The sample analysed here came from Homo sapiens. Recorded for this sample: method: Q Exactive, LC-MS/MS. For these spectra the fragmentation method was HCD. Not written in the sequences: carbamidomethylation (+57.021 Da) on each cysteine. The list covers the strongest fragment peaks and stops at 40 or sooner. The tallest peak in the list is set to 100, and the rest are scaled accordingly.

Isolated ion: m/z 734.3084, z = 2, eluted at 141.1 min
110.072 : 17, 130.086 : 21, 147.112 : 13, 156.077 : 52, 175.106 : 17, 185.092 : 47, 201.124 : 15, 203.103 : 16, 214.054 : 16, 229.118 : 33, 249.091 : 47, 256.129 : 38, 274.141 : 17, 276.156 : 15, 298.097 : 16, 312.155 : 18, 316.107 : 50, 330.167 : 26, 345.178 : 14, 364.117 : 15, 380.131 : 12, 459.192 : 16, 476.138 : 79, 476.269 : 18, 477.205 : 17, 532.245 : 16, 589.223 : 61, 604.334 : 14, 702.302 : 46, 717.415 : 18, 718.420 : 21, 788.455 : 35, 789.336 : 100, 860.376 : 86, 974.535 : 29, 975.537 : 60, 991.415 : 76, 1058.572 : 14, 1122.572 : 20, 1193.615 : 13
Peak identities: {"y6": 789.336, "y7": 860.376, "y3": 476.138, "y8": 991.415, "y4": 589.223, "y1": 156.077, "y2": 316.107, "int(TM(+15.99))": 249.091, "y5": 702.302, "b2": 229.118, "b3": 330.167, "b3-H2O": 312.155, "b4": 477.205, "imm(H)": 110.072, "b4-H2O": 459.192, "y2-H2O": 298.097, "a2": 201.124, "int(DTM(+15.99))": 364.117, "int(TM(+15.99)M)": 380.131}
Putative peptide: LDTM(+15.99)MASLLCCH (prob. 99%)
PTMs: oxidation on M4
Elemental formula: C58H98N16O20S4
Intensity explained: 62%
Cleavages seen: 10 of 11
Measured neutral mass: 1466.602 Da
Order not shown by the fragments: L1-D2